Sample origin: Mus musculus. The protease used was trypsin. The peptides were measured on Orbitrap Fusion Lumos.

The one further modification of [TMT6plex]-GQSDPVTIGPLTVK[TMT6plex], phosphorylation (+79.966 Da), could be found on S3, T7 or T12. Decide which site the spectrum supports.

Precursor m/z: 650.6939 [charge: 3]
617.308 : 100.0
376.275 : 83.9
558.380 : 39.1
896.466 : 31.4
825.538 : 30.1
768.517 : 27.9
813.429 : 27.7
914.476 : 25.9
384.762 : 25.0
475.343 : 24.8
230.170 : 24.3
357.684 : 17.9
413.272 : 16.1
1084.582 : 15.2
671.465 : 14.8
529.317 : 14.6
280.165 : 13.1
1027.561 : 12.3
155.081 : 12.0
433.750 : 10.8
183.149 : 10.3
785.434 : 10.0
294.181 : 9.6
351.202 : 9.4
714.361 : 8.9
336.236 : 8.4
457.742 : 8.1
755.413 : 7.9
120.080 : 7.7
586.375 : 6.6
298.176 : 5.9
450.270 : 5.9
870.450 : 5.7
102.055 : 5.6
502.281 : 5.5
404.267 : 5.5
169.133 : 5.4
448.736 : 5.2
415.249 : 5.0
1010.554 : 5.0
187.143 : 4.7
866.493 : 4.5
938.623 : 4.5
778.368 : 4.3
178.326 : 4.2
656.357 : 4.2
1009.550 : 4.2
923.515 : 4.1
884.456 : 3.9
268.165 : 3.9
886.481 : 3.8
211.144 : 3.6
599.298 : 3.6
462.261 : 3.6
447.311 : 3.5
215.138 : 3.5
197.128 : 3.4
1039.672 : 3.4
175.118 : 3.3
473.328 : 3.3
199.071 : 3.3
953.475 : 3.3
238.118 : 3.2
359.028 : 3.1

What is seen for b7 at 914.476, b8 at 1027.561 and b9 at 1084.582 fits T12 and does not fit T7. A modification at T12 accounts for b4 at 617.308, b6 at 813.429 and b7 at 914.476, whereas one at S3 does not. With the modification at T12, the peptide reads [TMT6plex]-GQSDPVTIGPLT[Phospho]VK[TMT6plex].

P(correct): 0.99
What each peak is:
- y1, 376.275
- y2, 475.343
- y3, 656.357
- y5, 866.493
- y5(2+), 433.750
- y6, 923.515
- y6(2+), 462.261
- b2, 415.249
- b3, 502.281
- b4, 617.308
- b5, 714.361
- b6, 813.429
- b7, 914.476
- b8, 1027.561
- b9, 1084.582
- y3-H3PO4, 558.380
- y4-H3PO4, 671.465
- y4-H3PO4(2+), 336.236
- y5-H3PO4, 768.517
- y5-H3PO4(2+), 384.762
- y6-H3PO4, 825.538
- y6-H3PO4(2+), 413.272
- y7-H3PO4, 938.623
- y8-H3PO4, 1039.672
- b4-H2O, 599.298
- b7-H2O, 896.466
- b8-H2O, 1009.550
- a6, 785.434
- a7, 886.481
- internal GP, 155.081
- internal PV-CO, 169.133
- internal PL-CO, 183.149
- internal TI-CO, 187.143
- internal PV, 197.128
- internal PL, 211.144
- internal TI, 215.138
- internal IGP, 268.165
- internal PVT-H2O, 280.165
- internal PVT, 298.176
- cleaved tag, 230.170
- b8-H2O 13C, 1010.554